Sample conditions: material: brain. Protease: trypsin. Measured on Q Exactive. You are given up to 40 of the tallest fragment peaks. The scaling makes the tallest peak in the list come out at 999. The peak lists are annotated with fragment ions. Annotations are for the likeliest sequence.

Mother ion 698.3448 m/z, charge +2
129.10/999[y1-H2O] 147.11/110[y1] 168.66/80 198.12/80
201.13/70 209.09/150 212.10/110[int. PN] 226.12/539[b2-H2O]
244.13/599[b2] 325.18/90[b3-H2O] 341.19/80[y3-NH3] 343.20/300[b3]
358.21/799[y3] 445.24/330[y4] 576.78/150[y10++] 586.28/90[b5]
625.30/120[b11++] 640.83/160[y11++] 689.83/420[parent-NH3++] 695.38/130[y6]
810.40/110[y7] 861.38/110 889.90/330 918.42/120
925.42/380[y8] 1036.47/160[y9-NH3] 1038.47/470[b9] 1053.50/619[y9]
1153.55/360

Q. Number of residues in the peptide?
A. 12 residues in total.

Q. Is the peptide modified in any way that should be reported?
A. Yes, this peptide carries deamidation on N6.

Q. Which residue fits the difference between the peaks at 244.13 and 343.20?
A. The match is valine (V): gap 99.07, residue mass 99.07.

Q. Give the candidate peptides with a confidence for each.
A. DKVQDN[+0.9840]HLSPNK
Certainty: secure

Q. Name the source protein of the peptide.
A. Potassium voltage-gated channel subfamily B member 1 (Kcnb1, Q03717), residues 476 to 487.

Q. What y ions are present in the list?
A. y1, y3, y4, y6, y7, y8, y9, y10 and y11.

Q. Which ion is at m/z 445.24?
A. That's y4 at m/z 445.24, in other words the last 4 residues (SPNK), charge 1+.